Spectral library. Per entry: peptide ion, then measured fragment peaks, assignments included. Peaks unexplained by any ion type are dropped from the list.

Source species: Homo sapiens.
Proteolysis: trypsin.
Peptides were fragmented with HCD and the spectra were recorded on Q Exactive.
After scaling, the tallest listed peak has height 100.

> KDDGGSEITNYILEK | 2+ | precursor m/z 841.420
129.102 | 25 [y1-H2O];
136.075 | 31 [imm(Y)];
147.113 | 23 [y1];
226.118 | 14 [b2-H2O];
341.146 | 14 [b3-H2O];
359.155 | 21 [b3];
473.199 | 47 [b5];
542.219 | 19 [b6-H2O];
671.258 | 13 [b7-H2O];
779.428 | 100 [y6];
880.477 | 51 [y7];
993.562 | 35 [y8];
1122.603 | 19 [y9];
1209.641 | 31 [y10]
P(correct): 99%